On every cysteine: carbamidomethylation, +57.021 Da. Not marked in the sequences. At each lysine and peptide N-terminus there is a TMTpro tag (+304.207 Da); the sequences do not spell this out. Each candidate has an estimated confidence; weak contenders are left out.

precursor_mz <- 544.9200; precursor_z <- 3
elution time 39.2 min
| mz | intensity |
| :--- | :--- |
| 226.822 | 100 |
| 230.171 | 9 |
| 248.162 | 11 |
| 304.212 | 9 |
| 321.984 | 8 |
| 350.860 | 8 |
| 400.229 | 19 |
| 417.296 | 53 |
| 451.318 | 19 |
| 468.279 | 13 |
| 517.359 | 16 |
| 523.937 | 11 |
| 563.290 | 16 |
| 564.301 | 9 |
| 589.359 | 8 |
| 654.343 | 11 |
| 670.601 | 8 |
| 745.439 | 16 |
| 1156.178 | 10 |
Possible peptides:
1) YADEGDDYPQR [probable, 90%]
Chemical formula: C64[13C]7H102N16[15N]2O26
Calculated mass: 1631.7388 Da
Intensity explained: 17%
Backbone bonds with an ion: 4 of 10
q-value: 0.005
Fragment assignments: 400.229: y3+, 563.290: y4+, 468.279: b1+, 654.343: b3+

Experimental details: Protease for the digest: trypsin. Instrument = Orbitrap Fusion Lumos.